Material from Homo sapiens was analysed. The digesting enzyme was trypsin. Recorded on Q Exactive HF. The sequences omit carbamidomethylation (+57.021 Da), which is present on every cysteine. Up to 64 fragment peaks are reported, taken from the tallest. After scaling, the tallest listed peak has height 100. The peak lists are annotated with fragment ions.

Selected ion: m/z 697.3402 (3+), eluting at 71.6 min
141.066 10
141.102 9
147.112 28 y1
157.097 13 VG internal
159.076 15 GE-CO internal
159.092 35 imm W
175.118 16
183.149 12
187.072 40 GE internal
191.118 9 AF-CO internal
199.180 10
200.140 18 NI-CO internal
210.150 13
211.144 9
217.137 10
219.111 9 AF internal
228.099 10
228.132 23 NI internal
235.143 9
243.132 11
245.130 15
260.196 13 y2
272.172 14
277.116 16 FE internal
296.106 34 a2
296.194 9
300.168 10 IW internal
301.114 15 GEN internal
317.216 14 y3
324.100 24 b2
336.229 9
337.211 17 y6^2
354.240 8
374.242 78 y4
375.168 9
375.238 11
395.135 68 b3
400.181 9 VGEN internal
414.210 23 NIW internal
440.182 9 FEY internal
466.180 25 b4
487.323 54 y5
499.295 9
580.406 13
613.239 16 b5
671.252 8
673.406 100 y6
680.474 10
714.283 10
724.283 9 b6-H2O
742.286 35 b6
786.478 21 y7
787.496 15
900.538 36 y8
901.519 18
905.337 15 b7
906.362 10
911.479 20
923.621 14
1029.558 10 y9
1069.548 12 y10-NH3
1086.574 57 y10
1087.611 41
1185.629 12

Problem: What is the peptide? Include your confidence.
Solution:
1) CYAAFEYVGENIWLGGIK, almost certain

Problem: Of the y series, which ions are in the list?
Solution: y1, y2, y3, y4, y5, y6, y7, y8, y9 and y10.

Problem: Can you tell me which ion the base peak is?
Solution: You are looking at y6 at m/z 673.406, which corresponds to the last 6 residues (WLGGIK), charge 1+.